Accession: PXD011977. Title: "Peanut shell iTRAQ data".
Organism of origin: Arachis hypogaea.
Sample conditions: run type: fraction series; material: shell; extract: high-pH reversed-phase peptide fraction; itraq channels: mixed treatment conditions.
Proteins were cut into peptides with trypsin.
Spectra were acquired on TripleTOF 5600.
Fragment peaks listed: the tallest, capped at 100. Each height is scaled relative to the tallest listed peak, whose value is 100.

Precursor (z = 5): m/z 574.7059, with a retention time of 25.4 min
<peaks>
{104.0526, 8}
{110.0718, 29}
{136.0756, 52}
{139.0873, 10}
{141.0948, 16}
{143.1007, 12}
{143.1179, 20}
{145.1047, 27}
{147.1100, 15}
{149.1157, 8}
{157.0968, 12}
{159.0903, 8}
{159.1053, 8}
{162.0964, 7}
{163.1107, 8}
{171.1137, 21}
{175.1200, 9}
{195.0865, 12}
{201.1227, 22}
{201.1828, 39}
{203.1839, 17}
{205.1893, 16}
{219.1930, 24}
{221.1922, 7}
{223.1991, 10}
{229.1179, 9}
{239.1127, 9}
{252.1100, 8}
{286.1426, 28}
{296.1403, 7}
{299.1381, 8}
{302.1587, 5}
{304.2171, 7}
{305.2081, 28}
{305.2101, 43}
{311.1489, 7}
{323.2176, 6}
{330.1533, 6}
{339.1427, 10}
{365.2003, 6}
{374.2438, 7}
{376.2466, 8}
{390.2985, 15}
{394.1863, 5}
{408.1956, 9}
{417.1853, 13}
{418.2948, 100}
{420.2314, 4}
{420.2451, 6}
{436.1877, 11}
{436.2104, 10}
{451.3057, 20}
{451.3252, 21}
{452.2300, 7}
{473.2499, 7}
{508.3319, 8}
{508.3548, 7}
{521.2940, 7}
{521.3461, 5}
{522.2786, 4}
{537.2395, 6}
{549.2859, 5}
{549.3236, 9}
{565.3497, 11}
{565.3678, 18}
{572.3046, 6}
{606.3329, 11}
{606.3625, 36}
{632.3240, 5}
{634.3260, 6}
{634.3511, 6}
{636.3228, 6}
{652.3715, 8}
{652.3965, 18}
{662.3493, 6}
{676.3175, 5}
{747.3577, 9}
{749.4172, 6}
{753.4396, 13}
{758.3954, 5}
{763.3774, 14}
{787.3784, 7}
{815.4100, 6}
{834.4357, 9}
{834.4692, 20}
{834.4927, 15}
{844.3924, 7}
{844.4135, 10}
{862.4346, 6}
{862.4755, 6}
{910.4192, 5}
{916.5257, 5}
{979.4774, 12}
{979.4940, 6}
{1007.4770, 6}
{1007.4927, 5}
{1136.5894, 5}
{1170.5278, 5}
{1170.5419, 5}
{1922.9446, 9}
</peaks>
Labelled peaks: [(104.0526, "imm M"), (110.0718, "imm H"), (136.0756, "imm Y"), (252.1100, "internal GGH"), (305.2101, "tag ion"), (339.1427, "internal SGGH"), (390.2985, "a1"), (418.2948, "b1"), (451.3252, "y1"), (508.3319, "y2"), (521.3461, "a2"), (565.3678, "y3"), (606.3625, "b3"), (652.3965, "y4"), (753.4396, "y5"), (834.4692, "b5"), (1136.5894, "y8"), (1922.9446, "y16")]
Best hit: (+304.21)-IMGLDLPSGGHLTHGYYTSGGK(+304.21) - 0.90
Mass error: -4.3 ppm
Bond coverage: 10 of 21
Precursor neutral mass: 2868.493 Da